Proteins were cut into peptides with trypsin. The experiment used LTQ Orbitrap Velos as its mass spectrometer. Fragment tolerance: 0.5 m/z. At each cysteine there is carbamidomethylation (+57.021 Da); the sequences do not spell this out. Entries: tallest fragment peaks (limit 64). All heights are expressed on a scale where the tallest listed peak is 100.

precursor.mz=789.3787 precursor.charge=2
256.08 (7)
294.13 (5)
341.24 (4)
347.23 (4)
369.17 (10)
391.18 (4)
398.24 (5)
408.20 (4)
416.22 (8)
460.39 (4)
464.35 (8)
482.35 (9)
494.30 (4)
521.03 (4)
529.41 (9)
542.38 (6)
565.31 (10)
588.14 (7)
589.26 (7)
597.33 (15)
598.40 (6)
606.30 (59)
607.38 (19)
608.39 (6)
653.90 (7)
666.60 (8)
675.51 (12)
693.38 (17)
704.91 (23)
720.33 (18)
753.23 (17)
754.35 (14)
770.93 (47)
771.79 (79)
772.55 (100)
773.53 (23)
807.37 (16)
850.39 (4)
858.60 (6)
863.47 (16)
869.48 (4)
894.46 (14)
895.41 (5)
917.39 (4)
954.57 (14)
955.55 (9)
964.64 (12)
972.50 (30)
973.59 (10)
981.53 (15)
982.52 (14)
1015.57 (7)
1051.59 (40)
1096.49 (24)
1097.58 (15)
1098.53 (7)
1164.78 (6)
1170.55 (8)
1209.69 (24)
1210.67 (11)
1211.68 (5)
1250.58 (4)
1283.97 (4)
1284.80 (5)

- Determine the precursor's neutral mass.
  1576.743 Da = 2 × (m/z − 1.00728).

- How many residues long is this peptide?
  Length: 15 residues.

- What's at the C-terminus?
  K, that is, lysine.

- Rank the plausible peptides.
  SPAILDSSSNPTNM[Oxidation]K
Conf.: 99%
Could also be: none in contention

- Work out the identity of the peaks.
  y5 = 606.30, b11-H2O = 1051.59, b10 = 972.50, y10 = 1096.49, y11 = 1209.69, y5 iso1 = 607.38, y6 = 720.33, y7 = 807.37, b6 = 597.33, y10 iso1 = 1097.58, y9 = 981.53, b10-H2O = 954.57, y8 = 894.46, y11 iso1 = 1210.67, b10 iso1 = 973.59, b4 = 369.17, b10-H2O iso1 = 955.55, b5 = 482.35, b12 = 1170.55, b5-H2O = 464.35, b3 = 256.08, b9 = 858.60, b6 iso1 = 598.40, y8 iso1 = 895.41, y2 = 294.13, a4 = 341.24, y3 = 408.20, y3-NH3 = 391.18